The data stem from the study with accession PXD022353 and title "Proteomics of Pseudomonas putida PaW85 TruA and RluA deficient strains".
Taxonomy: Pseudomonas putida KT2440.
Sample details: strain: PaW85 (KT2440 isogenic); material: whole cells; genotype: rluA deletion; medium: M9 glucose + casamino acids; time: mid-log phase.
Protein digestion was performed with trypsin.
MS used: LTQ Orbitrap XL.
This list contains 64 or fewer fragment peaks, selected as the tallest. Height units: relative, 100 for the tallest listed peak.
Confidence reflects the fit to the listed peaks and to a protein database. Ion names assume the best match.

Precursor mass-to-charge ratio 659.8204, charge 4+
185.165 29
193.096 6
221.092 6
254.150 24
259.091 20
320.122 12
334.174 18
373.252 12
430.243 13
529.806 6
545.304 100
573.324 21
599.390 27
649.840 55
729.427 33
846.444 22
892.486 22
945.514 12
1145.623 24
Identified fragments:
- y5, 545.304
- y7, 729.427
- int. VPG, 254.150
- y11, 1145.623
- y8, 892.486
- y11++, 573.324
- b3, 334.174
- y3, 373.252
- a2, 193.096
- b2, 221.092
Putative IDs:
1) GYIFVDDYC[Carbamidomethyl]ATSVPGVYAIGDVVR 90%
Modified residues: carbamidomethylation on C9
Monoisotopic mass: 2635.2628 Da
Intensity explained: 57%
Cleavages seen: 7 of 23
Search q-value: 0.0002
Neutral mass: 2635.252 Da